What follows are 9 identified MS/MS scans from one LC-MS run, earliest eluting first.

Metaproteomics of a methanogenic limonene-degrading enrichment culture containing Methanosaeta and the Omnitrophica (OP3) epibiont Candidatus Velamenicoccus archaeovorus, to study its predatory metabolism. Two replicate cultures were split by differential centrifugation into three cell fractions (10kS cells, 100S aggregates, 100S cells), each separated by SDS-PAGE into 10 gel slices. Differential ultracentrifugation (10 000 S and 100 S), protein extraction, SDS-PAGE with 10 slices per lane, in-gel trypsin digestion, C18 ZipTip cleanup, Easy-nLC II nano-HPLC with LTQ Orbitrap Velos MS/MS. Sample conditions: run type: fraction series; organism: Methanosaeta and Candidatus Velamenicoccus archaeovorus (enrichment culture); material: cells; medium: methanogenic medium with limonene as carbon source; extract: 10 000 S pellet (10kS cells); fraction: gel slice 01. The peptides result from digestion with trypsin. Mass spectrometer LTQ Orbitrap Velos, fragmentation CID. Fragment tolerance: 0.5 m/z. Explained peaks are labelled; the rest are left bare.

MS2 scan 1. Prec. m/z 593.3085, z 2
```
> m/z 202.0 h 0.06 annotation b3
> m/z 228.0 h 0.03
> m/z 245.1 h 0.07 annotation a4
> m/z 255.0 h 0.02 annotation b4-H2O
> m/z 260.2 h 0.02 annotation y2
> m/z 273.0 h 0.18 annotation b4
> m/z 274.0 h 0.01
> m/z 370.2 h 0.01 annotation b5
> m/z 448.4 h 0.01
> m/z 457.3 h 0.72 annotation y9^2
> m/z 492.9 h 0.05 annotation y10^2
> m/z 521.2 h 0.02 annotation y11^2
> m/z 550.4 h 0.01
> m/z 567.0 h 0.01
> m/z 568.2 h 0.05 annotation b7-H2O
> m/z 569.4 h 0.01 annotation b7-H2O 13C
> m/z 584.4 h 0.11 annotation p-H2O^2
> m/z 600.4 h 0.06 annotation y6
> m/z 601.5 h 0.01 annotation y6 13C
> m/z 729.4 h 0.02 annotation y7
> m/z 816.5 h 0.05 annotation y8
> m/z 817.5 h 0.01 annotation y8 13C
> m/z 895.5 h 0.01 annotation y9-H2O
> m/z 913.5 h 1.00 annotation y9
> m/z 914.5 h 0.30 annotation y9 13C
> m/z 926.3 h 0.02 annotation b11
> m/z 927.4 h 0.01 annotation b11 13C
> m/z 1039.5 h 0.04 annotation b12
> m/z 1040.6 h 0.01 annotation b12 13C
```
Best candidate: SGGAPSEPTAAIK [0.99]

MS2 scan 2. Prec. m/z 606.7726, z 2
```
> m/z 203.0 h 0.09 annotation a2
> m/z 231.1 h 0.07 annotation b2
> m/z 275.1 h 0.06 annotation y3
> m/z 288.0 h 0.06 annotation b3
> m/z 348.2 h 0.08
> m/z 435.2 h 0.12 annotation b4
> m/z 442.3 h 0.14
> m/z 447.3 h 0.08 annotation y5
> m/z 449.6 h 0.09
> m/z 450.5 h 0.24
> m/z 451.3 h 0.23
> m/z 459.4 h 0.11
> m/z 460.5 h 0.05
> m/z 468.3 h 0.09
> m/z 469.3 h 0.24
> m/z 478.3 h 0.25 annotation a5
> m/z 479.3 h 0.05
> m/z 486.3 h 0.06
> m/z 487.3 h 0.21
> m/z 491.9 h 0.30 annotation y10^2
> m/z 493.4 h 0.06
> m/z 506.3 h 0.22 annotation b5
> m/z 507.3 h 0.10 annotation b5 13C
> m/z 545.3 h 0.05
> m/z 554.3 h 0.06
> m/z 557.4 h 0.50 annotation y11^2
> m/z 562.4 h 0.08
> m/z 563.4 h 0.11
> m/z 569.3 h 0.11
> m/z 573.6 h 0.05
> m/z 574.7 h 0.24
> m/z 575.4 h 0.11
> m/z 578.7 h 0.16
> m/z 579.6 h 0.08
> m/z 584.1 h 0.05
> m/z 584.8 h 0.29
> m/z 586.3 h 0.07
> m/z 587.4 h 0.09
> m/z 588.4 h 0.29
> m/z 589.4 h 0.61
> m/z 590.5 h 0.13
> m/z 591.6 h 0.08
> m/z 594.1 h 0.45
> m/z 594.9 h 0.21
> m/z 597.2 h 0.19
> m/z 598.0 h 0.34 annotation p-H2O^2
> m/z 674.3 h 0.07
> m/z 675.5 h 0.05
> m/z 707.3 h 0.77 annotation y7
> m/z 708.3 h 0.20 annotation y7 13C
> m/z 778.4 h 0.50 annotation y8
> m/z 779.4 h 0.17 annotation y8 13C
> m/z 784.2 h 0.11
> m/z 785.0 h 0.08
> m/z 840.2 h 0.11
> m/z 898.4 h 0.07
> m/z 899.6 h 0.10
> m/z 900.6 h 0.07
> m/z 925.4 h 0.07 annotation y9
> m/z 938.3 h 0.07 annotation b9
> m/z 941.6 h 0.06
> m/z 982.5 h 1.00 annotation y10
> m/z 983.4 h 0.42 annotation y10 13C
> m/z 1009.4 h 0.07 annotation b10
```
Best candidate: VMGM(ox)APYGDAGK [0.99]

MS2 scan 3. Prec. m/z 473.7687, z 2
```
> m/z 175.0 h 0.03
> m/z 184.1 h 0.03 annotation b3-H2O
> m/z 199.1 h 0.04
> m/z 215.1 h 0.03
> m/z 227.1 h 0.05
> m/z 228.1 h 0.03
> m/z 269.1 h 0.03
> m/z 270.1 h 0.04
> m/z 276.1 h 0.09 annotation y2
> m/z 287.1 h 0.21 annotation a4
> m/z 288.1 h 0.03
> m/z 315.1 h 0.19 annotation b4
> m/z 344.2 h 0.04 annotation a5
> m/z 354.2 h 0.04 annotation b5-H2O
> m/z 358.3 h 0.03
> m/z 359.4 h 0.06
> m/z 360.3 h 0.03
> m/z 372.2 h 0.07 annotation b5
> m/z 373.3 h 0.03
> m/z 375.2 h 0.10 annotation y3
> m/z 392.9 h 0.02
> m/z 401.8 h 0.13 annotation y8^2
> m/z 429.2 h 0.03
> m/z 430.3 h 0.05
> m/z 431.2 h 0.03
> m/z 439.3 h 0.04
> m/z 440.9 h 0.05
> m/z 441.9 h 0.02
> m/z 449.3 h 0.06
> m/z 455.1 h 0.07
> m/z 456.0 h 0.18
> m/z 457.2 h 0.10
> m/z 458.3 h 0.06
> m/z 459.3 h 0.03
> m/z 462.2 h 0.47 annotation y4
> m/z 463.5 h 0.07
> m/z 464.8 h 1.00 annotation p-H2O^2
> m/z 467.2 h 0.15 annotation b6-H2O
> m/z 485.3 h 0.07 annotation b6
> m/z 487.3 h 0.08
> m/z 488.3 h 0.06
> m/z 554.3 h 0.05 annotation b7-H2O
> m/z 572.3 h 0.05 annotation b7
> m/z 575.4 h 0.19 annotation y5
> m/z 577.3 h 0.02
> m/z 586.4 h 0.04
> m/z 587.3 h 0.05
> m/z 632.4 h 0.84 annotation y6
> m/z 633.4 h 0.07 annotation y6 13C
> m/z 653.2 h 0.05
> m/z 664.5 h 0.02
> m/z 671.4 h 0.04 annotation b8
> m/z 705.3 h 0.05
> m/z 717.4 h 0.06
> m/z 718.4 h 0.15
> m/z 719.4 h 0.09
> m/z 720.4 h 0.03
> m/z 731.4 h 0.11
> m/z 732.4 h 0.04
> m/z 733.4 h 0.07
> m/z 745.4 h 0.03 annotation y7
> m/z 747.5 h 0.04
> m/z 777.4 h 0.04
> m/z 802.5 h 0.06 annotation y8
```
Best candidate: GSGLGLSVTR [0.99]

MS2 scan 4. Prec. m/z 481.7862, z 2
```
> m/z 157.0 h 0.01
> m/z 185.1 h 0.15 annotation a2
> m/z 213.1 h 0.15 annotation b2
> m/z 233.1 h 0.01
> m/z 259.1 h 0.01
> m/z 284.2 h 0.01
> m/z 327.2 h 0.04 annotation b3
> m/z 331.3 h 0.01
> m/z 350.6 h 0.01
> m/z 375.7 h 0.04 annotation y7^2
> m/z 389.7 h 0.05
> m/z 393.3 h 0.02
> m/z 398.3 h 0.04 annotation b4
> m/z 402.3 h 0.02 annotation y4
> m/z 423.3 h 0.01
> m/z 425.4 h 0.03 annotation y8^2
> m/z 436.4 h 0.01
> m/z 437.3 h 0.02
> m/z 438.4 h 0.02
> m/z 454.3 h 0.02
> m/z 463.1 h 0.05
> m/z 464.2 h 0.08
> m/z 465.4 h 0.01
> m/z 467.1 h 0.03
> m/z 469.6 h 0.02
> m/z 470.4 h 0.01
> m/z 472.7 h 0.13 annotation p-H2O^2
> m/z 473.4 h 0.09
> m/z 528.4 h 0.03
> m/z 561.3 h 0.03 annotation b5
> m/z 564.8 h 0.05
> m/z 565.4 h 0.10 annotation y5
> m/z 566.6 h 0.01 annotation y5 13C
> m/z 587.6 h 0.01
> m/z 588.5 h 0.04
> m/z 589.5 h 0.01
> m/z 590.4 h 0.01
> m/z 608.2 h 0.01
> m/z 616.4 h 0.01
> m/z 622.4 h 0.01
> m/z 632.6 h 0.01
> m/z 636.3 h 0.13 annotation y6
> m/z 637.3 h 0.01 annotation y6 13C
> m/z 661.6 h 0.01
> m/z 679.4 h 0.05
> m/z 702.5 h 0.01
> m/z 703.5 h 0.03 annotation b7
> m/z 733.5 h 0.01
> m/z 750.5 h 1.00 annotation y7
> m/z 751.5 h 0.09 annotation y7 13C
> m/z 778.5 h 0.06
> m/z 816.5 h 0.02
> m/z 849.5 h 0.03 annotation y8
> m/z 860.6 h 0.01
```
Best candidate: LVNAYAALK [0.99]

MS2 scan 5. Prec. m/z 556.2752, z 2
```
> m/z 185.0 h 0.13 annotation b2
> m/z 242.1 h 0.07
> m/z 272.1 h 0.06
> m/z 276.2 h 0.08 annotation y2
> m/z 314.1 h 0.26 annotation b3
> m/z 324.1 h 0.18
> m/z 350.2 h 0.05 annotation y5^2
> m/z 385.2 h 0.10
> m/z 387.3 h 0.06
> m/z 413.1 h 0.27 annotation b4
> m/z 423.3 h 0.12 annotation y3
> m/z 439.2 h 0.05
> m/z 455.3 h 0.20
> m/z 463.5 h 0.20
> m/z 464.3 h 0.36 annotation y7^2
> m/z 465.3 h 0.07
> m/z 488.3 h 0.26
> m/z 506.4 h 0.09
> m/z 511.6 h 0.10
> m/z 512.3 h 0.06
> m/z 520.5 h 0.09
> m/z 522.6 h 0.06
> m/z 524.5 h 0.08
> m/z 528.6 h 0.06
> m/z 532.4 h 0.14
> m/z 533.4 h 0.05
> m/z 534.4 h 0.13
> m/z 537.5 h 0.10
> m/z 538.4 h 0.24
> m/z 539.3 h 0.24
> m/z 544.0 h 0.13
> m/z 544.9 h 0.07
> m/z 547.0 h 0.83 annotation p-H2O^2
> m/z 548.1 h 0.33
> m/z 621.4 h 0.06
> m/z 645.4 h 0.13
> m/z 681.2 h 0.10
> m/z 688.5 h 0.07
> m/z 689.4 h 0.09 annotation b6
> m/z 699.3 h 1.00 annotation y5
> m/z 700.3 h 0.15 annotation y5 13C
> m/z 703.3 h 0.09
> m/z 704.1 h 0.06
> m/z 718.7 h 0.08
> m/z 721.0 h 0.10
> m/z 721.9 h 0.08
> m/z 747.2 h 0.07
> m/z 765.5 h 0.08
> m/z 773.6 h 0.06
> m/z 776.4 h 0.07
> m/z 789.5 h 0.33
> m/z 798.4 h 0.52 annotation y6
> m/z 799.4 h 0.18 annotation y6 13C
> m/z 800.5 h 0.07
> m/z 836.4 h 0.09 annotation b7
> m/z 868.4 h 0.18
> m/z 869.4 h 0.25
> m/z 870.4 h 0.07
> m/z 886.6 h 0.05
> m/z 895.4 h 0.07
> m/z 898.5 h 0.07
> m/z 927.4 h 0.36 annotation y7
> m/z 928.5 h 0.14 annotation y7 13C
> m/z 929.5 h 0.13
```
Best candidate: ALEVFEM(ox)TR [0.99]

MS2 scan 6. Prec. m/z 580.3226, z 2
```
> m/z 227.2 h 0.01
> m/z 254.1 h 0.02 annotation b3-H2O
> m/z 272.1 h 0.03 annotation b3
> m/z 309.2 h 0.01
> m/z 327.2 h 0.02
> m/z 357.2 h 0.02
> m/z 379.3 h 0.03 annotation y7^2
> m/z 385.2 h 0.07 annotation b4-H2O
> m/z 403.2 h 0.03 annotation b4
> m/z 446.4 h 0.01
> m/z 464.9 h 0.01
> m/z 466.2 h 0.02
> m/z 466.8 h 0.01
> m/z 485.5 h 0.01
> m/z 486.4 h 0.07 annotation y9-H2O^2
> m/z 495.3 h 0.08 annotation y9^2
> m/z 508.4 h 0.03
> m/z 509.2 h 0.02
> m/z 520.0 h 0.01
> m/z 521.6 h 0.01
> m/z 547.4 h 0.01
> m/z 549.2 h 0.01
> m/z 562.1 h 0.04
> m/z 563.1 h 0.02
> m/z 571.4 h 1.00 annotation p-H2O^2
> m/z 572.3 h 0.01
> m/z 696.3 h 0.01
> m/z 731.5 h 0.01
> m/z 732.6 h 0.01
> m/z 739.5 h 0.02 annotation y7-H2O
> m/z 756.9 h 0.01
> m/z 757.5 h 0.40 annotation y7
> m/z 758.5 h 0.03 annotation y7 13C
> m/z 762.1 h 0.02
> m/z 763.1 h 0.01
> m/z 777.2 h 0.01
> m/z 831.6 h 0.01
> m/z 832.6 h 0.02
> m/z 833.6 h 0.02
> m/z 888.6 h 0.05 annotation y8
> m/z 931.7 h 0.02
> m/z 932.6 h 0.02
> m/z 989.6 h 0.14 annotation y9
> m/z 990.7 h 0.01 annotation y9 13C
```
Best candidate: VATMPTILGEK [0.90]

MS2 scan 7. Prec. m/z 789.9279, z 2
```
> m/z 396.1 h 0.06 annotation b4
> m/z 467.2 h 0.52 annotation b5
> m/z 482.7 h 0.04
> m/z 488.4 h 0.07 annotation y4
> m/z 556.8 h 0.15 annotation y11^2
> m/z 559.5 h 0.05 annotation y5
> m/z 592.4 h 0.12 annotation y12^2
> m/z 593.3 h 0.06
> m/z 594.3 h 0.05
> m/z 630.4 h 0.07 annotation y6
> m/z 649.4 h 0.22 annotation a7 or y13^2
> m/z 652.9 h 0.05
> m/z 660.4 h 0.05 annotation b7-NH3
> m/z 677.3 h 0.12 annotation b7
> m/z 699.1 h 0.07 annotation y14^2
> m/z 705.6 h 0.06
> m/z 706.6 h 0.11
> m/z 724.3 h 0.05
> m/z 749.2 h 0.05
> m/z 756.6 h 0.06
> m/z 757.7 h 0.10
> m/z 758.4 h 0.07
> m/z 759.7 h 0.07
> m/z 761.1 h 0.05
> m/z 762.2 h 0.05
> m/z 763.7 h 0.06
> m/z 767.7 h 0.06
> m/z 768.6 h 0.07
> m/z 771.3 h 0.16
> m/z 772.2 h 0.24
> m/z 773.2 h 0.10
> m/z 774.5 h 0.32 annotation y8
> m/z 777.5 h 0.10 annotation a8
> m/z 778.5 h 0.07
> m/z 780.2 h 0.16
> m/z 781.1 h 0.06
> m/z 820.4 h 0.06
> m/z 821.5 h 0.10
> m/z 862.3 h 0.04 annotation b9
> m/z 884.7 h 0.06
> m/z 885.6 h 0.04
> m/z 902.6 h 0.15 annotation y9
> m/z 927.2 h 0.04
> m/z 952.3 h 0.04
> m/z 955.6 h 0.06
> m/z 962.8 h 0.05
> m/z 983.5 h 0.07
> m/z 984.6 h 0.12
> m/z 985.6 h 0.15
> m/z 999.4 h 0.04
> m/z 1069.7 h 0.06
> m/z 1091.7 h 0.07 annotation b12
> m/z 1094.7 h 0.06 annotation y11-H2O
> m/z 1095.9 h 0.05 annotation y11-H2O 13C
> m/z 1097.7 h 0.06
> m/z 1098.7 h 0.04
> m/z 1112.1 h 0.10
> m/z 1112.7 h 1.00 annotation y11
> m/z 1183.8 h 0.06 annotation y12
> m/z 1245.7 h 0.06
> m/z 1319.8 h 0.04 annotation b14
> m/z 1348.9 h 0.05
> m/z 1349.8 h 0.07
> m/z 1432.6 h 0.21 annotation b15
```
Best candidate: (pyro)-QAVNAPIQGSAADLIK [0.99]

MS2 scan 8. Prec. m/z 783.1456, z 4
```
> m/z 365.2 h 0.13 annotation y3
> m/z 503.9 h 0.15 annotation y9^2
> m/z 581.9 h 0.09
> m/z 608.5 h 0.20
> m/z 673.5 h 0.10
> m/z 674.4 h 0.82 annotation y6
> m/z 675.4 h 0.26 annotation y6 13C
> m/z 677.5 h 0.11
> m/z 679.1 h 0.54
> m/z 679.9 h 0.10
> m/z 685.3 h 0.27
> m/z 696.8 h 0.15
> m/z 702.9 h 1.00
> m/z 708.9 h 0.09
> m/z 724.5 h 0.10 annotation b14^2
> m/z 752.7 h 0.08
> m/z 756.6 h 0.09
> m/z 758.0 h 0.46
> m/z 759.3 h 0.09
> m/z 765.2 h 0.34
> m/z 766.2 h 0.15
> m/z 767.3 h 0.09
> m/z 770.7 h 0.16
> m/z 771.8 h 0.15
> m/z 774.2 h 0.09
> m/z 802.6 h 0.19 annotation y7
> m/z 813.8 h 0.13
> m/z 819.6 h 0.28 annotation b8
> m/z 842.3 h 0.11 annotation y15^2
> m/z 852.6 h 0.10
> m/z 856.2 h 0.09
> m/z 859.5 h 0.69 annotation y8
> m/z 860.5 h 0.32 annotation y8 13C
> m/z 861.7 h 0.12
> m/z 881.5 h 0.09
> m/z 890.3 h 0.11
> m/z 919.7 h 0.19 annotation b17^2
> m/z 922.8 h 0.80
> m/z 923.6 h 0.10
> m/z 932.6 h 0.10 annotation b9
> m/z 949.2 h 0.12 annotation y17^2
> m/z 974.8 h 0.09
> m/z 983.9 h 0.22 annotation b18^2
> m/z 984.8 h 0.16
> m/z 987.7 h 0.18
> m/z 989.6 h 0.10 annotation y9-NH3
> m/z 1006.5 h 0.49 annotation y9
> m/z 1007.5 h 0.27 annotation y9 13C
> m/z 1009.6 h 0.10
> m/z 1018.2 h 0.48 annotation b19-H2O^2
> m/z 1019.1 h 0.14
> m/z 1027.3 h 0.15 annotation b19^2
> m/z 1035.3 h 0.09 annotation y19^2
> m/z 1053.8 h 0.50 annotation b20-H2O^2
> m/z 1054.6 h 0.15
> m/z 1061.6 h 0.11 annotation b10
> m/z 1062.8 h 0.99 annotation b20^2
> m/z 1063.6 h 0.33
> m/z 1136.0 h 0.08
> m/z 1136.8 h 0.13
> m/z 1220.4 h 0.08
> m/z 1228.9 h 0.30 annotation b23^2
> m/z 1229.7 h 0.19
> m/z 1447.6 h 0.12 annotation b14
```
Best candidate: TPAVTGEYLETADVKFDQSAFGQPIVSMK [0.90]

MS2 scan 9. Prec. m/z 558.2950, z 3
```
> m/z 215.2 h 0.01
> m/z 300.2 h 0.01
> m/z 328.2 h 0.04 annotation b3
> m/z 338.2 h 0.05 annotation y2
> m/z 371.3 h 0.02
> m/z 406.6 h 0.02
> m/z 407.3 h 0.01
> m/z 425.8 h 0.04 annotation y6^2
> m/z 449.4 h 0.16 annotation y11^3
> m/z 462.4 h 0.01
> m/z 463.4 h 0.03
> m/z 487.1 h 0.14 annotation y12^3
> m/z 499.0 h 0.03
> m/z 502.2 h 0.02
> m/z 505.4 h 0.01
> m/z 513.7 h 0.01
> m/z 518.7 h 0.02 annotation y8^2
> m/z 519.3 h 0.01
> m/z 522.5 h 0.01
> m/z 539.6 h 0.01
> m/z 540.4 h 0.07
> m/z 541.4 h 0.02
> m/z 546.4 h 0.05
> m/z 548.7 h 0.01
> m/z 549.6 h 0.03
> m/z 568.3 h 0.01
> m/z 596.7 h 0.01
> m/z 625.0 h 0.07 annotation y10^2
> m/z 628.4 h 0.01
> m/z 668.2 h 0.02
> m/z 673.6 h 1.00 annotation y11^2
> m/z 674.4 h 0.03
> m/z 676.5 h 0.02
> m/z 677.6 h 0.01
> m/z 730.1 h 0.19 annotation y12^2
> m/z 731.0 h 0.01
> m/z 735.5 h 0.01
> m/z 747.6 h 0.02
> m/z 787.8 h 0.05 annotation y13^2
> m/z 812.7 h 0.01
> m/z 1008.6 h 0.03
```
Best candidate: VDIPLVADIHFDYR [0.99]